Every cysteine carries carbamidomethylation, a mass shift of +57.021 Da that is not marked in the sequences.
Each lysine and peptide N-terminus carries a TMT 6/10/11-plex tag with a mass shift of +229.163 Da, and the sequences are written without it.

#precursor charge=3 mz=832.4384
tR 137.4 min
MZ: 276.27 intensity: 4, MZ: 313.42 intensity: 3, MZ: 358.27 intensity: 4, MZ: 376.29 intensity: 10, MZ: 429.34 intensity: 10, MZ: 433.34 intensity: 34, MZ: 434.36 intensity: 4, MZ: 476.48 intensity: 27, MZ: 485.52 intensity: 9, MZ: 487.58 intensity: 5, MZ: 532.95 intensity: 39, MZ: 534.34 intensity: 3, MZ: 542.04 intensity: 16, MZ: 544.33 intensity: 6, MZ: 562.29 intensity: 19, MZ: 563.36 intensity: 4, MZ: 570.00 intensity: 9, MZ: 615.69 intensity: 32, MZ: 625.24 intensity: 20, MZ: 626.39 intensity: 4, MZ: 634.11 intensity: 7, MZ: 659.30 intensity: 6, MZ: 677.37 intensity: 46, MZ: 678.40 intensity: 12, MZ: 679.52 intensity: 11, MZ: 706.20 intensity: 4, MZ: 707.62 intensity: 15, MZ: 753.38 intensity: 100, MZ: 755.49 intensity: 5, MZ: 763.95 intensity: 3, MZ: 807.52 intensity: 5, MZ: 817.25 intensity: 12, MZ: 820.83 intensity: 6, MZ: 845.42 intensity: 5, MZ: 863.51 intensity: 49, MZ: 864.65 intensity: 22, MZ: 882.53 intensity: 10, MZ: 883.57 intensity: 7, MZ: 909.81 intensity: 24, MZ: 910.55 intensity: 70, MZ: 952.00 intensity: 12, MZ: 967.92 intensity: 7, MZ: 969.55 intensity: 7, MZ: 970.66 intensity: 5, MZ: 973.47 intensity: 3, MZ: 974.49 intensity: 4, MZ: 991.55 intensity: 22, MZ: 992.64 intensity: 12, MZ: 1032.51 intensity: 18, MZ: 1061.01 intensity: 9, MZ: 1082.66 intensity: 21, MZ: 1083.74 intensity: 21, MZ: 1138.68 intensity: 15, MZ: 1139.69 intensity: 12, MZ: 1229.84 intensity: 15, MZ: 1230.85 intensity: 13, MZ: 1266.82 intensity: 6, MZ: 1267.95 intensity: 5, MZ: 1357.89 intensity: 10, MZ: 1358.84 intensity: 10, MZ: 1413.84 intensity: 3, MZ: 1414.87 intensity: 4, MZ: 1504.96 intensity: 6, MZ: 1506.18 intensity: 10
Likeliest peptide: QAPVEQSLFQFQWDEGK
Reliability: 99%
Molecular formula: C109[13C]8H173N25[15N]2O33
Theoretical neutral mass: 2494.2898 Da
Backbone bonds with an ion: 12 of 16
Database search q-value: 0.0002
Species: Paratrimastix pyriformis
Order not shown by the fragments: Q1-A2, P3-Q6
Assigned peaks: {"y(1)+": 376.29, "b(2)+": 429.34, "y(2)+": 433.34, "y(2)+ iso1": 434.36, "b(7)++": 485.52, "b(8)-H2O++": 532.95, "b(8)++": 542.04, "y(3)-H2O+": 544.33, "y(3)+": 562.29, "y(3)+ iso1": 563.36, "y(7)++": 570.00, "b(9)++": 615.69, "y(8)++": 634.11, "y(4)+": 677.37, "y(4)+ iso1": 678.40, "y(9)++": 707.62, "b(11)++": 753.38, "y(10)++": 763.95, "y(11)++": 807.52, "b(12)++": 817.25, "y(5)-H2O+": 845.42, "y(5)+": 863.51, "y(5)+ iso1": 864.65, "b(6)+": 882.53, "b(6)+ iso1": 883.57, "b(7)+": 969.55, "b(7)+ iso1": 970.66, "y(6)-H2O+": 973.47, "y(6)-NH3+": 974.49, "y(6)+": 991.55, "y(6)+ iso1": 992.64, "b(8)+": 1082.66, "y(7)+": 1138.68, "y(7)+ iso1": 1139.69, "b(9)+": 1229.84, "b(9)+ iso1": 1230.85, "b(10)+": 1357.89, "b(10)+ iso1": 1358.84, "y(9)+": 1413.84, "b(11)+": 1504.96}

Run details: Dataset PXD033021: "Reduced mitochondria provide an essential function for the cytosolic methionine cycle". The sample under study is from Paratrimastix pyriformis. Conditions of this sample: material: cells; tmt channels: differential centrifugation subcellular fractions (LOPIT). The proteins underwent trypsin digestion. The instrument was Orbitrap Fusion, and the fragmentation method was CID. Fragment tolerance: 0.5 m/z.